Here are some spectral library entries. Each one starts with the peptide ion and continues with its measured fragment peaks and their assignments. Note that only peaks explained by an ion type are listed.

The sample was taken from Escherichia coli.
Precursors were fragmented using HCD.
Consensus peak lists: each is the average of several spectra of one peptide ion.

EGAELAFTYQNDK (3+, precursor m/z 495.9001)
m_z=120.0809, h=100, annotation=immonium F
m_z=129.1022, h=27, annotation=y1-18
m_z=130.0862, h=7, annotation=y1-17
m_z=136.0756, h=34, annotation=immonium Y
m_z=147.1126, h=13, annotation=y1
m_z=169.0606, h=6, annotation=b2-18
m_z=230.1133, h=8, annotation=a3
m_z=240.0975, h=5, annotation=b3-18
m_z=258.1081, h=8, annotation=b3
m_z=262.1395, h=4, annotation=y2
m_z=359.1554, h=4, annotation=y3-17
m_z=369.1400, h=16, annotation=b4-18
m_z=376.1823, h=13, annotation=y3
m_z=449.2088, h=4, annotation=y7-18^2+
m_z=482.2229, h=9, annotation=b5-18
m_z=486.2304, h=8, annotation=y4-18
m_z=487.2124, h=14, annotation=y4-17
m_z=504.2401, h=10, annotation=y4
m_z=667.3036, h=21, annotation=y5
m_z=768.3513, h=16, annotation=y6
m_z=897.4034, h=5, annotation=y7-18
m_z=915.4170, h=4, annotation=y7
Estimated probability: 99%

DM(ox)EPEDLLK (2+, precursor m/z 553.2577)
m_z=129.1012, h=36, annotation=y1-18
m_z=130.0855, h=16, annotation=y1-17
m_z=147.1116, h=33, annotation=y1
m_z=199.0697, h=27, annotation=b2-64
m_z=260.1955, h=11, annotation=y2
m_z=263.0678, h=53, annotation=b2
m_z=328.1110, h=14, annotation=b3-64
m_z=342.1279, h=15, annotation=internal PED
m_z=357.7013, h=7, annotation=y6^2+
m_z=373.2791, h=9, annotation=y3
m_z=392.1090, h=19, annotation=b3
m_z=455.2092, h=12, annotation=internal PEDL
m_z=488.3026, h=9, annotation=y4
m_z=521.2573, h=14, annotation=precursor-64^2+
m_z=568.2939, h=10, annotation=internal PEDLL
m_z=714.3986, h=100, annotation=y6
m_z=825.4296, h=29, annotation=y7-18
m_z=843.4392, h=38, annotation=y7
Estimated probability: 99%

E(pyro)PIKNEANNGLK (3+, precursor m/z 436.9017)
m_z=102.0553, h=20, annotation=immonium E
m_z=129.1023, h=100, annotation=y1-18
m_z=130.0863, h=25, annotation=y1-17
m_z=147.1127, h=39, annotation=y1
m_z=158.0925, h=5, annotation=internal AN-28
m_z=172.0718, h=7, annotation=internal NG
m_z=181.0970, h=29, annotation=a2
m_z=186.0875, h=12, annotation=internal AN
m_z=209.0918, h=34, annotation=b2
m_z=216.0979, h=6, annotation=internal NE-28
m_z=226.0822, h=5, annotation=internal NE-18
m_z=229.0932, h=13, annotation=internal NN
m_z=242.1861, h=18, annotation=y2-18
m_z=244.0932, h=8, annotation=internal NE
m_z=260.1968, h=7, annotation=y2
m_z=285.1560, h=5, annotation=internal NGL
m_z=286.1142, h=17, annotation=internal NNG
m_z=294.1816, h=10, annotation=a3
m_z=317.2183, h=20, annotation=y3
m_z=354.1772, h=8, annotation=internal KNE-18
m_z=372.1871, h=13, annotation=internal KNE
m_z=399.1992, h=4, annotation=internal NNGL
m_z=414.2350, h=8, annotation=y4-17
m_z=431.2617, h=18, annotation=y4
m_z=450.2711, h=9, annotation=b4
m_z=485.7526, h=10, annotation=y9-17^2+
m_z=494.2655, h=11, annotation=y9^2+
m_z=528.2775, h=19, annotation=y5-17
m_z=545.3036, h=52, annotation=y5
m_z=564.3138, h=18, annotation=b5
m_z=616.3401, h=28, annotation=y6
m_z=676.3306, h=10, annotation=b6-17
m_z=693.3560, h=24, annotation=b6
m_z=727.3743, h=6, annotation=y7-18
m_z=745.3833, h=6, annotation=y7
m_z=859.4260, h=10, annotation=y8
Estimated probability: 99%

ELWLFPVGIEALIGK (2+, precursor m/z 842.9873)
m_z=120.0813, h=47, annotation=immonium F
m_z=129.1027, h=6, annotation=y1-18
m_z=147.1131, h=5, annotation=y1
m_z=159.0922, h=100, annotation=immonium W
m_z=169.1340, h=6, annotation=internal PV-28
m_z=197.1290, h=8, annotation=internal PV
m_z=204.1349, h=10, annotation=y2
m_z=215.1396, h=21, annotation=a2
m_z=243.1343, h=21, annotation=b2
m_z=254.1504, h=5, annotation=internal PVG
m_z=317.2200, h=5, annotation=y3
m_z=367.2347, h=8, annotation=internal PVGI
m_z=411.2036, h=34, annotation=b3-18
m_z=429.2143, h=55, annotation=b3
m_z=496.2800, h=15, annotation=internal PVGIE
m_z=498.8086, h=6, annotation=y10^2+
m_z=501.3413, h=8, annotation=y5
m_z=524.2883, h=7, annotation=b4-18
m_z=542.3002, h=18, annotation=b4
m_z=567.3156, h=17, annotation=internal PVGIEA
m_z=572.3450, h=5, annotation=y11^2+
m_z=630.3849, h=7, annotation=y6
m_z=689.3666, h=6, annotation=b5
m_z=800.4907, h=14, annotation=y8
m_z=899.5521, h=6, annotation=y9
m_z=996.6115, h=99, annotation=y10
m_z=1143.6805, h=40, annotation=y11
m_z=1256.7664, h=13, annotation=y12
Estimated probability: 99%

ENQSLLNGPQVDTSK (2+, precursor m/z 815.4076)
m_z=129.1022, h=25, annotation=y1-18
m_z=130.0865, h=10, annotation=y1-17
m_z=147.1129, h=28, annotation=y1
m_z=201.1238, h=10, annotation=internal SL
m_z=216.0978, h=17, annotation=a2
m_z=226.0827, h=46, annotation=b2-18
m_z=226.1190, h=12, annotation=internal PQ
m_z=234.1455, h=19, annotation=y2
m_z=243.1089, h=24, annotation=internal NQ
m_z=244.0931, h=18, annotation=b2
m_z=311.1714, h=9, annotation=internal QSL-18
m_z=329.1836, h=5, annotation=internal QSL
m_z=335.1923, h=20, annotation=y3
m_z=354.1404, h=53, annotation=b3-18
m_z=372.1503, h=16, annotation=b3
m_z=440.2139, h=14, annotation=internal PQVD
m_z=441.1730, h=46, annotation=b4-18
m_z=442.1598, h=7, annotation=b4-17
m_z=450.2203, h=55, annotation=y4
m_z=459.1830, h=22, annotation=b4
m_z=549.2930, h=14, annotation=y5
m_z=554.2579, h=15, annotation=b5-18
m_z=668.3271, h=7, annotation=b6-17
m_z=774.3988, h=39, annotation=y7
m_z=831.4230, h=95, annotation=y8
m_z=928.4351, h=22, annotation=y9-17
m_z=945.4655, h=100, annotation=y9
m_z=1040.5325, h=10, annotation=y10-18
m_z=1041.5212, h=16, annotation=y10-17
m_z=1058.5488, h=83, annotation=y10
m_z=1171.6259, h=28, annotation=y11
m_z=1258.6620, h=28, annotation=y12
Estimated probability: 99%

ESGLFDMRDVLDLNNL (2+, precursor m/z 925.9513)
m_z=199.0721, h=11, annotation=b2-18
m_z=228.1350, h=23, annotation=y2-18
m_z=229.0939, h=30, annotation=internal NN
m_z=246.1456, h=32, annotation=y2
m_z=256.0933, h=14, annotation=b3-18
m_z=274.1039, h=32, annotation=b3
m_z=342.1782, h=19, annotation=y3-18
m_z=343.1619, h=51, annotation=y3-17
m_z=360.1908, h=22, annotation=y3
m_z=369.1777, h=21, annotation=b4-18
m_z=455.2677, h=16, annotation=y4-18
m_z=456.2469, h=9, annotation=y4-17
m_z=516.2460, h=9, annotation=b5-18
m_z=936.4262, h=9, annotation=b8
m_z=1051.4529, h=24, annotation=b9
m_z=1122.5303, h=13, annotation=a10
m_z=1132.5125, h=21, annotation=b10-18
m_z=1150.5234, h=34, annotation=b10
m_z=1235.6133, h=17, annotation=a11
m_z=1245.5997, h=21, annotation=b11-18
m_z=1263.6086, h=57, annotation=b11
m_z=1317.6392, h=18, annotation=y11
m_z=1360.6252, h=37, annotation=b12-18
m_z=1378.6357, h=100, annotation=b12
m_z=1447.6969, h=11, annotation=y12-17
m_z=1464.7202, h=19, annotation=y12
m_z=1491.7219, h=35, annotation=b13
m_z=1605.7645, h=28, annotation=b14
Estimated probability: 99%